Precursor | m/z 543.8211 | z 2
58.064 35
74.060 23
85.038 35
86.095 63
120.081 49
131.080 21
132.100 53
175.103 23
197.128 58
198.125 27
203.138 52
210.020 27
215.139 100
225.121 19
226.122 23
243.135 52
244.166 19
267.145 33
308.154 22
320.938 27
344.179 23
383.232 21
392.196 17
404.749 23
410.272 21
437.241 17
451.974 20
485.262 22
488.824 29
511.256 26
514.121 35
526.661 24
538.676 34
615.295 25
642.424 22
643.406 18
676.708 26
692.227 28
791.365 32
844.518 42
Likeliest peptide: EITTTKPLAL (secure, 98%)
Modified residues: none
Chemical formula: C49H87N11O16
Monoisotopic mass: 1085.6332 Da
Precursor mass error: -5.1 ppm
Bond coverage: 5 of 9
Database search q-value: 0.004
Ion assignments:
74.06  T immonium
86.10  L/I immonium
132.10  y1
203.14  y2
215.14  a2
225.12  b2-H2O
243.14  b2
344.18  b3
642.42  y6
844.52  y8

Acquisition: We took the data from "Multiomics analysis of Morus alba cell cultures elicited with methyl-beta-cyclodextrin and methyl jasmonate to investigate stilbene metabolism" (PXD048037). In terms of species, the sample is from Morus alba. Sample details: material: suspension culture cells; extract: total protein, phenol extraction, tryptic digest. Cleavage enzyme: trypsin. Spectra were acquired by CID fragmentation; the instrument was 6550 iFunnel Q-TOF LC/MS.